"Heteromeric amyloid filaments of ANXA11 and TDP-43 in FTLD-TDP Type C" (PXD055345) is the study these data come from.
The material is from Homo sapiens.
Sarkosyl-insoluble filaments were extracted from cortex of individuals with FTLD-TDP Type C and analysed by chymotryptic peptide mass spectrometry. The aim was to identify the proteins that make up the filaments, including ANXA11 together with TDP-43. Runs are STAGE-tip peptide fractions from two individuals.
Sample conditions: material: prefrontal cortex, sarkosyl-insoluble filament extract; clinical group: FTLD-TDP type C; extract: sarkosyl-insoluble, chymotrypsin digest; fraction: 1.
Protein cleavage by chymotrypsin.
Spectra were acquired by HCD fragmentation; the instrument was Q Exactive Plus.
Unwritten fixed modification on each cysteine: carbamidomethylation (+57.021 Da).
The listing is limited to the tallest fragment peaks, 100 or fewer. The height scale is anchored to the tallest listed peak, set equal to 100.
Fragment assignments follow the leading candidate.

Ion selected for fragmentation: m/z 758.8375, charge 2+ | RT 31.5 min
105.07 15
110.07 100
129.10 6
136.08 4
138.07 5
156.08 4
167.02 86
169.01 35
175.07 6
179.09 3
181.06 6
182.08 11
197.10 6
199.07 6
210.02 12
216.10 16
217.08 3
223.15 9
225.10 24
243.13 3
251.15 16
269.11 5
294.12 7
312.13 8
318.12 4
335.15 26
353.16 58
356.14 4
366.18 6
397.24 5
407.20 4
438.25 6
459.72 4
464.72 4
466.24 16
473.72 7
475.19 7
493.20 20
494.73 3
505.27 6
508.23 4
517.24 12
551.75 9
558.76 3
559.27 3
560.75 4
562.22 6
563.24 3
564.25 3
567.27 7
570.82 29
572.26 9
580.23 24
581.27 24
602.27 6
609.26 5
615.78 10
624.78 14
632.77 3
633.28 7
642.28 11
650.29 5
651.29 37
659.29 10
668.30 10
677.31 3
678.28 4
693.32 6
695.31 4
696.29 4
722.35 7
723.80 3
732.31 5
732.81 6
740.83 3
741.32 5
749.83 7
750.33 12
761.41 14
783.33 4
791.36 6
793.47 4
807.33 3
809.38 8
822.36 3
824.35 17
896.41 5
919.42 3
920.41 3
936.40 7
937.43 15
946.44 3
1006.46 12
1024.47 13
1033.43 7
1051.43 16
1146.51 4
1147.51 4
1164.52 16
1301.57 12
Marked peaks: y1 +Y = 182.08, y2 +S = 269.11, y3 +S = 356.14, y4 +H = 493.20, y5 +S = 580.23, y6 +I = 693.32, y7 +E = 822.36, y8 +N = 936.40, y9 +D = 1051.43, y10 +L = 1164.52, y11 +H = 1301.57, y11^2 = 651.29, b2 +SQ = 216.10, b3 +H = 353.16, b4 +L = 466.24, b5 +D = 581.27, b6 +N = 695.31, b7 +E = 824.35, b8 +I = 937.43, b9 +S = 1024.47, b11^2 +HS = 624.78, b12^2 +S = 668.30, y4-H2O = 475.19, y5-H2O = 562.22, y10-H2O = 1146.51, y11-H2O^2 = 642.28, b2-NH3 = 199.07, b3-H2O = 335.15, b6-NH3 = 678.28, b7-NH3 = 807.33, b8-H2O = 919.42, b8-NH3 = 920.41, b9-H2O = 1006.46, b10-H2O^2 = 572.26, b11-H2O^2 = 615.78, b12-H2O^2 = 659.29, a4 = 438.25, precursor-H2O^2 = 749.83, precursor-NH3^2 = 750.33, internal SS = 175.07, internal SH-CO = 197.10, internal HL-CO = 223.15, internal SH = 225.10, internal EI = 243.13, internal HL = 251.15, internal SHS-H2O = 294.12, internal SHS = 312.13, internal HLD = 366.18, imm(H) = 110.07, imm(Y) = 136.08, y10-H2O isotope = 1147.51
Proposed peptide: SQHLDNEISHSSY, confident, 99%
PTMs: none | Calculated monoisotopic mass: 1515.6590 Da | Precursor error: +1.0 ppm | Bonds covered: 11 of 12 | Order taken from the database: S1-Q2